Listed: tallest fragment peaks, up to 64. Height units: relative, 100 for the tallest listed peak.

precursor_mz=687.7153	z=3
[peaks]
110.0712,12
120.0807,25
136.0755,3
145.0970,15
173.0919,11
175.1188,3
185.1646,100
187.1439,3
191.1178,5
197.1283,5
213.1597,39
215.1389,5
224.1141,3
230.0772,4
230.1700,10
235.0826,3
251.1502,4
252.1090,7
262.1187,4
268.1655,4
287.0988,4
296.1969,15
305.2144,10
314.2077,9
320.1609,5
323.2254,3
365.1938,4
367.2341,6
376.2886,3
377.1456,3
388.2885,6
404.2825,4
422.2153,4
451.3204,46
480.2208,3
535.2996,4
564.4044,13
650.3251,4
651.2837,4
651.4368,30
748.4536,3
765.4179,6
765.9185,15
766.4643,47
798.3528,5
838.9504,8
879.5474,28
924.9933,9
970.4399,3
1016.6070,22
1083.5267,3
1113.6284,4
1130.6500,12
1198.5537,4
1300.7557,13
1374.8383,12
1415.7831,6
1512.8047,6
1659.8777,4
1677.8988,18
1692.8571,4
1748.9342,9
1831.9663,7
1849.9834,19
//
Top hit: VITAFNDGLNHLDSLK[+304.2071]
Certainty: high, 99%
Runners-up: n/a
Chemical formula: C86[13C]7H150N22[15N]2O28; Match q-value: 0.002; Precursor neutral mass: 2060.124 Da; Residues whose order the peaks leave open: V1-I2, G8-L9
Explained peaks:
* 110.0712 = Imm-H
* 120.0807 = Imm-F
* 145.0970 = TA-CO internal
* 173.0919 = TA internal
* 185.1646 = a2
* 187.1439 = IT-CO internal
* 197.1283 = IT-H2O internal
* 213.1597 = b2
* 215.1389 = IT internal
* 224.1141 = NH-CO internal
* 230.0772 = ND internal
* 251.1502 = HL internal
* 252.1090 = NH internal
* 262.1187 = FN internal
* 287.0988 = NDG internal
* 296.1969 = b3-H2O
* 305.2144 = whole tag
* 314.2077 = b3
* 320.1609 = TAF internal
* 365.1938 = LNH internal
* 367.2341 = b4-H2O
* 377.1456 = FND internal
* 422.2153 = GLNH internal
* 451.3204 = y1
* 480.2208 = NHLD internal
* 564.4044 = y2
* 651.4368 = y3
* 748.4536 = y4-H2O
* 765.4179 = y11++
* 766.4643 = y4
* 838.9504 = y12++
* 879.5474 = y5
* 924.9933 = y14++
* 1016.6070 = y6
* 1113.6284 = y7-NH3
* 1130.6500 = y7
* 1300.7557 = y9
* 1415.7831 = y10
* 1512.8047 = y11-NH3
* 1659.8777 = y12-NH3
* 1831.9663 = y14-NH3

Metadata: Biological source: Mus musculus. Sample details: strain: C57BL/6J; genotype: wild type; mixed in run: ages 6, 15, 24 and 30 months. Protein digestion was performed with trypsin. Mass spectrometer: Orbitrap Fusion Lumos.